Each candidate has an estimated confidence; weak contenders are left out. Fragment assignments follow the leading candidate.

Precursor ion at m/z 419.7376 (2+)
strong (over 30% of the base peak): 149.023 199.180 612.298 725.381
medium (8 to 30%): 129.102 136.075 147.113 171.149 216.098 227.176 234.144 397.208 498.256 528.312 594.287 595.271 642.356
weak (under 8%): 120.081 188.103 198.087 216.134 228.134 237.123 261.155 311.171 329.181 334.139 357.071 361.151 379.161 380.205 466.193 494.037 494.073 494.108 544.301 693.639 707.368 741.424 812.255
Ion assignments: 147.113 is y1, 234.144 is y2, 397.208 is y3, 498.256 is y4, 612.298 is y5, 725.381 is y6, 227.176 is b2, 129.102 is y1-H2O, 216.134 is y2-H2O, 594.287 is y5-H2O, 595.271 is y5-NH3, 707.368 is y6-H2O, 199.180 is a2, 188.103 is NT-CO internal, 198.087 is NT-H2O internal, 216.098 is NT internal, 228.134 is IN internal, 311.171 is INT-H2O internal, 329.181 is INT internal, 361.151 is NTY-H2O internal, 379.161 is NTY internal, 466.193 is NTYS internal, 136.075 is immonium Y
Hits:
* IINTYSK [near certain, 99%]
Calculated monoisotopic mass: 837.4596 Da | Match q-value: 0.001 | From protein: Protein kinase domain-containing protein (SS50377_11590, V6M4J3) | Protein's organism: Spironucleus salmonicida | Observed mass: 837.461 Da | Order not shown by the fragments: none

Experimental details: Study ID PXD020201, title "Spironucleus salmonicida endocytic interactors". Sample source (organism): Spironucleus salmonicida. The proteins had been digested by trypsin. MS instrument: Orbitrap Fusion Lumos.